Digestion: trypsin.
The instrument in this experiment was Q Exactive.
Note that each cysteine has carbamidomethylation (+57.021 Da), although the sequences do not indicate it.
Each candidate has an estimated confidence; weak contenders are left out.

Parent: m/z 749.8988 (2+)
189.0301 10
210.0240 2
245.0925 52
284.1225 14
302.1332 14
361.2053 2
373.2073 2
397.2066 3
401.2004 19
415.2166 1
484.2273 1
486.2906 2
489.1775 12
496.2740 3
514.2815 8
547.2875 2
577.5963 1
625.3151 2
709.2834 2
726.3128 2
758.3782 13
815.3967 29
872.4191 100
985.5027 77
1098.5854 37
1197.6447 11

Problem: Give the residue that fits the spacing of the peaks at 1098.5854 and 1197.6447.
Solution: The spacing of 99.0593 matches valine (V), whose residue mass is 99.0684.

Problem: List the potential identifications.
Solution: DSVVILGGPNWDVK
Reliability: confident, 99%

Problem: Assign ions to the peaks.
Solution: 284.1225: b3-H2O, 302.1332: b3, 361.2053: y3, 373.2073: a4, 401.2004: b4, 486.2906: a5, 496.2740: b5-H2O, 514.2815: b5, 547.2875: y4, 758.3782: y6, 815.3967: y7, 872.4191: y8, 985.5027: y9, 1098.5854: y10, 1197.6447: y11

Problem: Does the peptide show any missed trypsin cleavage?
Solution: The peptide contains none.

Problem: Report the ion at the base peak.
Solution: The m/z 872.4191 peak is y8, meaning the last 8 residues (GGPNWDVK), charge 1+.

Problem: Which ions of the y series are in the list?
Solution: y3, y4, y6, y7, y8, y9, y10 and y11.